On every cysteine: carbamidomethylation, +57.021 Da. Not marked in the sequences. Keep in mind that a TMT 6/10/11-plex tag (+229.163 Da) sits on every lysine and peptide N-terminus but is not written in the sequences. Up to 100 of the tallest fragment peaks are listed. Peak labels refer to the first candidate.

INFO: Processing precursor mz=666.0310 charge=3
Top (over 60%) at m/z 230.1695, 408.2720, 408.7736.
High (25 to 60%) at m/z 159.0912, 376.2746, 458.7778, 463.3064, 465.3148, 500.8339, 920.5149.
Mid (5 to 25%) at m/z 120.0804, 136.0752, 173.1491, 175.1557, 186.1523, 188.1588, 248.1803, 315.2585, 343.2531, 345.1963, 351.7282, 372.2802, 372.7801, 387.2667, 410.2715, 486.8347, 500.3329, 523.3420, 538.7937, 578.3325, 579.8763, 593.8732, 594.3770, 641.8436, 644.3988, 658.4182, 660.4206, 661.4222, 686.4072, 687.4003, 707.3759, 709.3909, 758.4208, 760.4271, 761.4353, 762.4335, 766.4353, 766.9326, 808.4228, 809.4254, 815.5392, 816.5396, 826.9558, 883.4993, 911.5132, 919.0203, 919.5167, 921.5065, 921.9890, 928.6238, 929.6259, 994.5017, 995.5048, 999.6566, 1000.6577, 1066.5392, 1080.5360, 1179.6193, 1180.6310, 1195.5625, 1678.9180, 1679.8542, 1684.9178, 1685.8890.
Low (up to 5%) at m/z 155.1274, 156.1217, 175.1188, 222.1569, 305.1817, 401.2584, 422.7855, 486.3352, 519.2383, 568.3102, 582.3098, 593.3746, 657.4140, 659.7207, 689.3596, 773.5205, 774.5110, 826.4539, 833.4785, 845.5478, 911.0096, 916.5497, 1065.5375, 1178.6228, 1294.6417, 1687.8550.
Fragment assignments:
  230.1695 cleaved tag
  458.7778 b4(2+)
  920.5149 y5
  376.2746 y1
  1080.5360 y6
  523.3420 y2
  686.4072 y3
  136.0752 Imm-Y
  826.9558 y9(2+) M+1
  120.0804 Imm-F
  345.1963 b1
  1195.5625 y7
  538.7937 b5(2+)
  351.7282 b2(2+)
  833.4785 y4
  826.4539 y9(2+)
  773.5205 a3
  916.5497 b4
  582.3098 b6(2+)
  1294.6417 y8
Sequences that fit: {"DKVN[Deamidated]CSFYFK": "99%"}
Elemental formula: C84[13C]12H145N16[15N]3O24S
Monoisotopic mass: 1995.0744 Da
Precursor mass error: -1.6 ppm
Matched intensity: 28%
Cleavages seen: 9 of 9
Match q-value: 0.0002

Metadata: The sample derives from Homo sapiens. Recorded for this sample: strain: SaOS-2; material: osteosarcoma cells; tmt mix: MST4 overexpression and empty vector control, three replicates each. Cleavage enzyme: trypsin. Spectra from Orbitrap Fusion, fragmentation method HCD.